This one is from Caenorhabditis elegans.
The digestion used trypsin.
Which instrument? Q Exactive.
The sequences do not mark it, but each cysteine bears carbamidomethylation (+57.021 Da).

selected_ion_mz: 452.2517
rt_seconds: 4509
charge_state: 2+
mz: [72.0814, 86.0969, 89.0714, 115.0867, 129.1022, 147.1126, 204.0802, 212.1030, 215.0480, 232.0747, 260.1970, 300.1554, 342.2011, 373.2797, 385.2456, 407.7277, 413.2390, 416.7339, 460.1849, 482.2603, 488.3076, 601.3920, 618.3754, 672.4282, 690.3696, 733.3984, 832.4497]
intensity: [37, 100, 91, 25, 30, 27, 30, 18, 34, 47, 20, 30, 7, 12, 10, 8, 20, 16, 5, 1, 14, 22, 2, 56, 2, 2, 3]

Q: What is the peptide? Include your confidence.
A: ACAIDILK (0.99)

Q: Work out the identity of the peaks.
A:
86.10: immonium L/I
129.10: y1-H2O
147.11: y1
204.08: a2
232.07: b2
260.20: y2
300.16: internal AID
342.20: internal IDI
373.28: y3
407.73: y7-H2O²⁺
413.24: internal AIDI
416.73: y7²⁺
460.18: internal CAID
488.31: y4
601.39: y5
672.43: y6